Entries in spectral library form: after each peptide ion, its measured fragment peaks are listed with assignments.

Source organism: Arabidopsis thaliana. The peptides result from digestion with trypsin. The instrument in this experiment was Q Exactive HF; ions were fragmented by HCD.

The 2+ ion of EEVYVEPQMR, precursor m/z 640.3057
102.055, 11 <a1>
104.053, 3 <imm(M)>
106.959, 2
110.071, 14
112.087, 3 <imm(R-NH3)>
120.081, 18
121.740, 2
129.066, 4
129.103, 21
130.086, 5
136.076, 72 <imm(Y)>
147.112, 13
149.075, 2
159.092, 3
171.077, 2
175.119, 34 <y1>
195.077, 4
200.139, 3
201.099, 6
201.122, 4 <EV-CO internal>
213.087, 9
217.081, 4
226.120, 2 <PQ internal>
229.117, 5 <EV internal>
231.098, 29 <a2>
232.140, 13
235.144, 29 <VY-CO internal>
241.082, 21 <b2-H2O>
259.092, 92 <b2>
260.142, 3
262.150, 13
263.139, 18 <VY internal>
265.118, 9
288.130, 11
302.092, 18
306.157, 4 <y2>
312.155, 16
321.985, 3
340.151, 24 <b3-H2O>
358.160, 30 <b3>
363.205, 4
392.180, 4 <EVY internal>
458.233, 3
475.217, 5
493.231, 3
503.212, 15 <b4-H2O>
514.242, 5 <y4-NH3>
531.271, 100 <y4>
573.255, 3
576.314, 3
590.283, 5
631.291, 4 <parent-H2O++>
631.829, 5
642.302, 4 <y5-H2O>
651.298, 3
660.313, 69 <y5>
669.329, 3
732.355, 5
759.383, 73 <y6>
787.362, 3
851.353, 4
922.444, 74 <y7>
1021.506, 26 <y8>
Probability correct: 99%

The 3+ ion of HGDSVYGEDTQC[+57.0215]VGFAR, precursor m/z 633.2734
101.071, 12 <imm(Q)>
102.055, 12 <imm(E)>
110.072, 14 <imm(H)>
120.081, 9 <imm(F)>
129.103, 10
133.043, 13 <imm(C(cam))>
136.076, 44 <imm(Y)>
159.113, 42 <SV-CO internal>
175.119, 20 <y1>
187.071, 16 <GE internal>
187.108, 17 <SV internal>
189.087, 7 <DT-CO internal>
195.088, 7 <b2>
199.072, 6 <DT-H2O internal>
208.662, 23
210.026, 16
217.081, 12 <DT internal>
221.093, 6 <YG internal>
227.067, 5
230.114, 12 <TQ internal>
232.111, 8
244.166, 48
246.156, 20 <y2>
265.119, 7
272.172, 7
302.098, 14 <GED internal>
310.115, 10 <b3>
327.131, 6
350.135, 6 <YGE internal>
393.223, 18 <y3>
397.146, 8 <b4>
410.199, 7
430.230, 7
450.247, 100 <y4>
465.161, 10 <YGED internal>
468.218, 9 <a5>
478.205, 33 <b5-H2O>
496.215, 45 <b5>
522.210, 6 <b10-H2O++>
530.721, 6
531.218, 10 <b10++>
549.315, 55 <y5>
598.298, 6
631.283, 6 <a6>
641.270, 7 <b6-H2O>
659.278, 45 <b6>
660.270, 12
709.345, 82 <y6>
716.299, 22 <b7>
820.383, 12 <y7-NH3>
826.409, 8
836.374, 6
837.407, 28 <y7>
845.342, 24 <b8>
938.452, 11 <y8>
951.419, 9
960.373, 24 <b9>
1043.411, 5 <b10-H2O>
1053.476, 9 <y9>
1058.466, 7
1061.423, 8 <b10>
1062.441, 5
1079.485, 10
1189.470, 7 <b11>
Probability correct: 99%

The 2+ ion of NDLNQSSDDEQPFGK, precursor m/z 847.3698
102.588, 2
123.270, 2
129.103, 8 <y1-H2O>
130.087, 2 <y1-NH3>
147.112, 4 <y1>
184.072, 3
185.054, 2
200.139, 3 <LN-CO internal>
201.123, 2
202.082, 12 <a2>
204.135, 27 <y2>
207.102, 2
217.133, 3
228.135, 8 <LN internal>
229.169, 2
230.077, 54 <b2>
232.581, 2
243.109, 16 <NQ internal>
248.160, 3
284.126, 3
298.142, 2
302.083, 15
302.147, 2
308.121, 2
315.165, 4 <a3>
325.151, 7 <b3-H2O>
326.135, 4 <b3-NH3>
343.117, 2
343.161, 45 <b3>
351.203, 8 <y3>
353.148, 2
356.193, 3 <LNQ internal>
430.245, 3 <y4-H2O>
440.176, 4 <b4-NH3>
448.256, 100 <y4>
457.206, 14 <b4>
474.231, 3
534.174, 2
558.301, 3
559.290, 8 <y5-NH3>
567.143, 2
568.231, 3 <b5-NH3>
576.317, 4 <y5>
585.263, 10 <b5>
705.357, 11 <y6>
820.384, 8 <y7>
839.345, 3
904.344, 2
935.406, 4 <y8>
1022.450, 16 <y9>
1023.434, 7
1109.477, 37 <y10>
1110.495, 18
1204.539, 3
1219.547, 2
1220.502, 10 <y11-NH3>
1237.536, 12 <y11>
1337.562, 2
1351.577, 24 <y12>
Probability correct: 99%

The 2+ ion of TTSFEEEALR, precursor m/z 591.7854
101.072, 2
108.937, 4
110.072, 6
112.076, 6
120.081, 10 <imm(F)>
129.103, 5
130.086, 36
136.075, 3
141.066, 2
147.113, 5
157.097, 14
159.076, 4
159.091, 2
171.077, 1 <TS-H2O internal>
175.107, 46 <a2>
185.092, 21 <b2-H2O>
189.087, 2 <TS internal>
201.088, 5 <EA internal>
203.102, 35 <b2>
203.123, 2
207.113, 18 <SF-CO internal>
210.026, 2
210.050, 4
213.087, 1
228.098, 2
234.145, 2
235.107, 9 <SF internal>
241.083, 4 <EE-H2O internal>
251.150, 4
254.114, 6
259.093, 1 <EE internal>
272.124, 21 <b3-H2O>
277.118, 4 <FE internal>
279.134, 31
285.135, 3
288.203, 6 <y2>
290.135, 2 <b3>
302.084, 2
318.146, 2
359.239, 12 <y3>
364.151, 3 <SFE internal>
369.140, 4
391.198, 2
419.193, 4 <b4-H2O>
481.729, 6 <y8-H2O++>
488.283, 16 <y4>
523.251, 2
530.227, 2
560.764, 7
573.774, 4
597.289, 2
617.326, 35 <y5>
637.803, 1
648.328, 6
728.362, 6 <y6-H2O>
746.368, 51 <y6>
868.405, 2
893.434, 34 <y7>
931.504, 3
962.452, 4 <y8-H2O>
980.469, 100 <y8>
982.461, 2
990.472, 2
1081.515, 4 <y9>
Probability correct: 99%

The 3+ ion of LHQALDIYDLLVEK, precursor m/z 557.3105
110.072, 20 <imm(H)>
120.081, 11
124.773, 10
129.103, 13 <y1-H2O>
136.076, 100 <imm(Y)>
147.112, 19 <y1>
175.120, 11
187.144, 13
195.731, 11
201.123, 10
205.101, 12
209.246, 32
209.270, 62
226.082, 15
251.151, 13 <b2>
258.146, 11 <y2-H2O>
276.154, 11 <y2>
289.049, 12
298.213, 11
302.064, 22
302.101, 31
307.060, 42
336.568, 12
342.201, 11 <LDI internal>
375.224, 22 <y3>
444.902, 11
450.244, 24 <b4>
563.326, 14 <b5>
601.392, 22 <y5>
678.354, 73 <b6>
716.420, 48 <y6>
791.440, 42 <b7>
879.482, 23 <y7>
1121.678, 13
Probability correct: 99%